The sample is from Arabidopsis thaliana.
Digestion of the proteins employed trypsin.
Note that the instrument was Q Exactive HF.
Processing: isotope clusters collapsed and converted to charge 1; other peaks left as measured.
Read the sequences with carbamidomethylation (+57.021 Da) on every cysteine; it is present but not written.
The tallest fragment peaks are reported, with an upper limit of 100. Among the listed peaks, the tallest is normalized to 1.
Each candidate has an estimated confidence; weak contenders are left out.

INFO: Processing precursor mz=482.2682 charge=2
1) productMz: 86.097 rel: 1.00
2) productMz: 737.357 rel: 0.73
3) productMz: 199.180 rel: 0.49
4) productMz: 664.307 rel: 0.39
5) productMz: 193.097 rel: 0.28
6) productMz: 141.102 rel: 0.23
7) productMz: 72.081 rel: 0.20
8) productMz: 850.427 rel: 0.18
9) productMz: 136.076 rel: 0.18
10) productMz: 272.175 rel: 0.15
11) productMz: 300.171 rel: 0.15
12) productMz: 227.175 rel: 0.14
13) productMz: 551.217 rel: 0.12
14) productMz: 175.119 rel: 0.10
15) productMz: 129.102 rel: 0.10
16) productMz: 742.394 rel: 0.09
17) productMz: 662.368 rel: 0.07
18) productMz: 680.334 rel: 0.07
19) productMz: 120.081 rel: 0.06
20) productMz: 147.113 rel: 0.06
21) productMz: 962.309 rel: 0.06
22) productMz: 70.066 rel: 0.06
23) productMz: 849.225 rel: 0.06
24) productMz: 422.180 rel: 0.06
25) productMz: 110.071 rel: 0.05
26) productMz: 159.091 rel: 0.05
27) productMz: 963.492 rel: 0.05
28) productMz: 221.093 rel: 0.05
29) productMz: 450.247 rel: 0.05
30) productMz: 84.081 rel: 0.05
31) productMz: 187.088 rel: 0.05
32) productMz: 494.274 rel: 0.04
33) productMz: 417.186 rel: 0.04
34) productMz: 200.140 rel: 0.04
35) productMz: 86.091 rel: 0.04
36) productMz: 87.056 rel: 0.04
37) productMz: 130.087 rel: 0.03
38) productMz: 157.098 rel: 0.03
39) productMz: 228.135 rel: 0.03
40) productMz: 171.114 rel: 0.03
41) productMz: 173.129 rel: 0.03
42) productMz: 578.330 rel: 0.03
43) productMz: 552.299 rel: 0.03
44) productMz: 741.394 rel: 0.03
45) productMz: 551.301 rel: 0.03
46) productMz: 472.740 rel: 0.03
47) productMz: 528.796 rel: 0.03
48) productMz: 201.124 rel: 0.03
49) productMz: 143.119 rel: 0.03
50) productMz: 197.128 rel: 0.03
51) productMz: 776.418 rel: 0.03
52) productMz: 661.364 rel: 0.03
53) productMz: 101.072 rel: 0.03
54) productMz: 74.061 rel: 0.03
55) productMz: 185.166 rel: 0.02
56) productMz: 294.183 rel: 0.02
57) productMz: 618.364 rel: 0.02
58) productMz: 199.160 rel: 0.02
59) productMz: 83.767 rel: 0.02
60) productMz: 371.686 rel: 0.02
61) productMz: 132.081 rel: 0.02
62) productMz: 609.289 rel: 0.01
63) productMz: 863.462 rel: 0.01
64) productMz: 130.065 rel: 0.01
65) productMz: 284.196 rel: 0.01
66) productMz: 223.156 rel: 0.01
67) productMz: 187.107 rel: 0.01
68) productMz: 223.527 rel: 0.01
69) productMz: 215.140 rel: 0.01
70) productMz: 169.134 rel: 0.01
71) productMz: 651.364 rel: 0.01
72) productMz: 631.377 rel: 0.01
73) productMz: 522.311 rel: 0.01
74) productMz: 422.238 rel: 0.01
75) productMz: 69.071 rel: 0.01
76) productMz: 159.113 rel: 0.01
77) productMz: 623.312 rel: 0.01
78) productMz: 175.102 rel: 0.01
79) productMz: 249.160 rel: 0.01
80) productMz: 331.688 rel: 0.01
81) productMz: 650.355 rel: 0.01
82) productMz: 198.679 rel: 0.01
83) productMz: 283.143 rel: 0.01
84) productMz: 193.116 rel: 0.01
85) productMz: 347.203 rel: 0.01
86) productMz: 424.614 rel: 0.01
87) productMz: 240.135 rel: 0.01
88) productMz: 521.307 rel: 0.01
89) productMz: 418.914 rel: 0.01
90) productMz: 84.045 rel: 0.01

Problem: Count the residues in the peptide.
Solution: Number of residues: 9.

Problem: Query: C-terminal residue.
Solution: The residue is arginine (R).

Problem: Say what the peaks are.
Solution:
86.097	imm L/I
737.357	y7
199.180	a2
227.175	b2
175.119	y1
680.334	y6
120.081	imm F
494.274	y4
228.135	internal LGG
171.114	internal LG
143.119	internal LG-CO
74.061	imm T
284.196	b3
623.312	y5
347.203	y3
84.045	imm E-H2O

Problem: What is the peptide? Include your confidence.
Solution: ILGGEFTAR
Probability correct: 99%
Runners-up: none close

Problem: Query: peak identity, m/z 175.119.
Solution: m/z 175.119 is identified as y1, representing the last residue (R), charge 1+.